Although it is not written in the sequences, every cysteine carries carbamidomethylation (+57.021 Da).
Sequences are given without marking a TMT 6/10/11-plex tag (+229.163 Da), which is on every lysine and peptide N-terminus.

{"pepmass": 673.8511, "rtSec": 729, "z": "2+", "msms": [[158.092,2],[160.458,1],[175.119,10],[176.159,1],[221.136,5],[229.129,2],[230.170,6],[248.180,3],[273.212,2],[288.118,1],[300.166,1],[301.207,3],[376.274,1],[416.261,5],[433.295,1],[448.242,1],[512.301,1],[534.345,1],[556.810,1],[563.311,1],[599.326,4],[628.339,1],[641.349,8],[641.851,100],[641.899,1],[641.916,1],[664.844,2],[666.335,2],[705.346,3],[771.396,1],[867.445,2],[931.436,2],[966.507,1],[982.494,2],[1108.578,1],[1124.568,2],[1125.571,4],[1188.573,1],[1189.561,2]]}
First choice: AM[+15.9949]QEPEVAAR (99%)
Modified residues: oxidation on M2
Molecular formula: C53[13C]4H96N15[15N]O19S
Precursor mass error: +1.0 ppm
Intensity explained: 82%
Bond coverage: 6 of 9
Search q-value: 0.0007
Measured neutral mass: 1345.688 Da
Residues the ladder does not order: P5-E6, V7-A9
Explained peaks: y_1 (175.119); y_4 (416.261); y_7 (771.396); b_1 (301.207); b_2 (448.242); b_4 (705.346); b_6 (931.436); y_1-NH3 (158.092); y_2-NH3 (229.129); y_3-NH3 (300.166); y_9-CH4SO (982.494); b_3-CH4SO (512.301); b_4-CH4SO (641.349); b_6-CH4SO (867.445); b_7-CH4SO (966.507); b_9-CH4SO (1108.578); a_1 (273.212); precursor-CH4SO^2 (641.851); precursor-H2O^2 (664.844); cleaved tag (230.170)

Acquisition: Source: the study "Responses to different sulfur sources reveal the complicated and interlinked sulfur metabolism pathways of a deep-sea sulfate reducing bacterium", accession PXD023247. This sample is of Oceanidesulfovibrio marinus origin. The sample: run type: fraction series; strain: CS1; material: cells. The proteins had been digested by trypsin. Run on Q Exactive Plus, fragmented with HCD.